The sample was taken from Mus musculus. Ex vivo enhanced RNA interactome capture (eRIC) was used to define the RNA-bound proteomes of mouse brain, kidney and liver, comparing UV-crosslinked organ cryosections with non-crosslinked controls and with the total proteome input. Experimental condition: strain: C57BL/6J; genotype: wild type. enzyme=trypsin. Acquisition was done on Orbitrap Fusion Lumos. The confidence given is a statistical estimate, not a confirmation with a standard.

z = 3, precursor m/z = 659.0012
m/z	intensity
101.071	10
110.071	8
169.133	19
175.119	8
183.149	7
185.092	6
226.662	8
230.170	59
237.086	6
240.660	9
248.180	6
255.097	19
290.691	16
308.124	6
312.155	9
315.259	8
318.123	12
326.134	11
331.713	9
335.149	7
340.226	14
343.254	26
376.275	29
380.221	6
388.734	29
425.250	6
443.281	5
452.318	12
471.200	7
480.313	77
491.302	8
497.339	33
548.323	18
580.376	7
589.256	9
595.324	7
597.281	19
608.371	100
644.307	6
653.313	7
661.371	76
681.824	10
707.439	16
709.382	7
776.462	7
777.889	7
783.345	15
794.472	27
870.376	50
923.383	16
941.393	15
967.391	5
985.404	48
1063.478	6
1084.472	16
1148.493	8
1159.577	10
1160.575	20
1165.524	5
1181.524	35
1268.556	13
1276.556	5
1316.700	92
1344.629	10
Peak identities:
175.119,y1
335.149,y2
597.281,y4
783.345,y6
870.376,y7
985.404,y8
1084.472,y9
1181.524,y10
1268.556,y11
343.254,b1
480.313,b2
240.660,b2^2
608.371,b3
707.439,b4
794.472,b5
318.123,y2-NH3
967.391,y8-H2O
776.462,b5-H2O
388.734,b5-H2O^2
315.259,a1
452.318,a2
580.376,a3
185.092,int(SP)
312.155,int(PVD)
101.071,Imm-Q
110.071,Imm-H
230.170,intact tag
Possible sequences:
1) (tmt)-LHQVSPVDSGEYVC(cam)R 99%
Mods: a TMT 6/10/11-plex tag on the N-terminus and carbamidomethylation on C14
Calculated mass: 1973.9832 Da
Precursor error: -0.7 ppm
Intensity explained: 54%
Cleavages seen: 12 of 14
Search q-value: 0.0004
Protein match: Basement membrane-specific heparan sulfate proteoglycan core protein (Hspg2, E9PZ16)
Location: 2394-2408
Species: Mus musculus
Measured neutral mass: 1973.982 Da